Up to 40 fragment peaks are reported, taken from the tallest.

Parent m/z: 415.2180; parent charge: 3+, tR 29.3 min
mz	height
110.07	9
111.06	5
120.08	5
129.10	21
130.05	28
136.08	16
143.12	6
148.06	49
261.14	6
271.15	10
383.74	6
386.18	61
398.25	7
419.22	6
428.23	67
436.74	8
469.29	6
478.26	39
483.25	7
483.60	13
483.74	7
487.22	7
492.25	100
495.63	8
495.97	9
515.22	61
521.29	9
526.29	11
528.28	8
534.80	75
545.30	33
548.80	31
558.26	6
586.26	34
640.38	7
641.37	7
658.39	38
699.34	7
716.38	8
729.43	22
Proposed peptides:
1. RNDEALRQLE - 99%
Monoisotopic mass: 1242.6317 Da
Precursor mass error: +0.4 ppm
From protein: Sepiapterin reductase (SPR, P35270)
Neutral mass: 1242.632 Da
Residues whose order the peaks leave open: R1-N2
Fragment matches: y(1)-H2O 130.05, y(1) 148.06, y(2) 261.14, b(2) 271.15, b(3) 386.18, int LRQ 398.25, b(7)-H2O^2 419.22, b(7)^2 428.23, b(8)-H2O^2 483.25, b(8)-NH3^2 483.74, a(4) 487.22, b(8)^2 492.25, b(4) 515.22, y(4)-NH3 528.28, y(4) 545.30, b(9)^2 548.80, a(5) 558.26, b(5) 586.26, y(5)-H2O 640.38, y(5)-NH3 641.37, y(5) 658.39, b(6) 699.34, y(6) 729.43

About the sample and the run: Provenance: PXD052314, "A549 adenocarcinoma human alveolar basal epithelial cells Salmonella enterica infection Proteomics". Species in the dataset: Escherichia coli and Homo sapiens. Conditions of this sample: strain: A549; material: cells. Which protease was used? None; the peptides were measured undigested. Spectra were recorded on Orbitrap Exploris 480 using HCD fragmentation.